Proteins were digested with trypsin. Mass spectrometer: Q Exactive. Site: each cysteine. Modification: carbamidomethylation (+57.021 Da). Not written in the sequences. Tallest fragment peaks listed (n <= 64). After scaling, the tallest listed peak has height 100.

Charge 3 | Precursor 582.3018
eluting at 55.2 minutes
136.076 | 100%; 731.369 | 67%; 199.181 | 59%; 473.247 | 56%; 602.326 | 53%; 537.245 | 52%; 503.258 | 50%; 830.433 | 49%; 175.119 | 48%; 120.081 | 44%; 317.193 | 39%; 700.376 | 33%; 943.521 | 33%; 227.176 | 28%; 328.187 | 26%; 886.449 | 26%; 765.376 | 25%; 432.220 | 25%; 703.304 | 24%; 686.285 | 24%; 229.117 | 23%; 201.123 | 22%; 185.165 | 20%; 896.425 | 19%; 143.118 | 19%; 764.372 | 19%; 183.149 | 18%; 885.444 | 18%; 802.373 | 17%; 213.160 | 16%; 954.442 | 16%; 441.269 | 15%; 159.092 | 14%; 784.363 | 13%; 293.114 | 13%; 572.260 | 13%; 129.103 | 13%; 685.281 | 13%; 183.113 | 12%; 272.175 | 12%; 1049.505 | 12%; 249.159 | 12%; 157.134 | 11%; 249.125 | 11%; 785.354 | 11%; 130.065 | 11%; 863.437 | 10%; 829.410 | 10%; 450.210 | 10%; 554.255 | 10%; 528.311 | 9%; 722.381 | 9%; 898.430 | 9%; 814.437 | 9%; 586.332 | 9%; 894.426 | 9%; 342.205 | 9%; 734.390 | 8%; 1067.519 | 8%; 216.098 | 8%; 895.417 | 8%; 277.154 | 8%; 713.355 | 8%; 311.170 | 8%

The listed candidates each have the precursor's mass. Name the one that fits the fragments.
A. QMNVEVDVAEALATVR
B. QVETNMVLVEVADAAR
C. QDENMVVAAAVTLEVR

Which one? B, QVETNMVLVEVADAAR. Number of matched b and y ions: 1 for A, 10 for B and 1 for C.

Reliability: 0.99
Fragment ions: [(175.119, "y1"), (317.193, "y3"), (432.220, "y4"), (503.258, "y5"), (602.326, "y6"), (731.369, "y7"), (830.433, "y8"), (943.521, "y9"), (703.304, "b6"), (802.373, "b7"), (713.355, "y7-H2O"), (554.255, "b5-H2O"), (686.285, "b6-NH3"), (784.363, "b7-H2O"), (785.354, "b7-NH3"), (898.430, "b8-NH3"), (328.187, "internal VEV"), (342.205, "internal LVE")]
Likely also present: LIVDLMYEGGISQM(ox)R (3+), giving b2 227.176, b4 441.269, y3 450.210, y4 537.245, y7 764.372